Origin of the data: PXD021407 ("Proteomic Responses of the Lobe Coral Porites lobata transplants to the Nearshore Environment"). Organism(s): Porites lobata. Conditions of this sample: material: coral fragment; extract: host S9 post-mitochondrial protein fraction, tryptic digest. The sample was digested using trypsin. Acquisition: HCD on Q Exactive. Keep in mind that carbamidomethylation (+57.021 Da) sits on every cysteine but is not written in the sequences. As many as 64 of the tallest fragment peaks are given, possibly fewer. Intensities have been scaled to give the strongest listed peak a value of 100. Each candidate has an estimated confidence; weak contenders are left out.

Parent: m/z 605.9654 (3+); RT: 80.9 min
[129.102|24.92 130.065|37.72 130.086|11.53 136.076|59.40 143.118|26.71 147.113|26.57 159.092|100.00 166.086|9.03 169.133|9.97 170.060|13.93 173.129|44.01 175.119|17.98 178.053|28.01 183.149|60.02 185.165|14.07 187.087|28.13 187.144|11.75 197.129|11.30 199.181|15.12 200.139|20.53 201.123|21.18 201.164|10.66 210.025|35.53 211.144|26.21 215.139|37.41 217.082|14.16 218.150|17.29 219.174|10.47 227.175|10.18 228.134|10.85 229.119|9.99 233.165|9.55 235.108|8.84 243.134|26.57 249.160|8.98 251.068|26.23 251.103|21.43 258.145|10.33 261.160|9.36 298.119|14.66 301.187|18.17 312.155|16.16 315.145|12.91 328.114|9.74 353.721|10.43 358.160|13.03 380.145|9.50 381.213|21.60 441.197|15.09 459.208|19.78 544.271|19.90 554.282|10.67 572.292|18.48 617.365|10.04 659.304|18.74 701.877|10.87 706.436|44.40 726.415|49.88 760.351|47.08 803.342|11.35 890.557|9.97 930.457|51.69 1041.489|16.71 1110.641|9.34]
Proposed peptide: LEDTLWQGLTDYYAK
Posterior probability: 0.99
Not ruled out: none
Modified residues: none; Molecular formula: C84H122N18O27; Calculated monoisotopic mass: 1814.8727 Da; Explained intensity: 44%; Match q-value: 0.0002; Protein: SAM-dependent methyltransferase TRM5/TYW2-type domain-containing protein (PLOB_00008701, A0ABN8QSI3); Protein's organism: Porites lobata; Neutral mass: 1814.874 Da; Order not shown by the fragments: L1-E2, W6-Q7, G8-L9
Annotation:
mz,ion
129.102,y1-H2O
130.086,y1-NH3
136.076,imm(Y)
147.113,y1
159.092,imm(W)
200.139,y2-H2O
201.123,y2-NH3
215.139,a2
218.150,y2
243.134,b2
358.160,b3
380.145,TDY internal
381.213,y3
441.197,b4-H2O
459.208,b4
544.271,y4
554.282,b5-H2O
572.292,b5
659.304,y5
760.351,y6
930.457,y8
1041.489,y9-NH3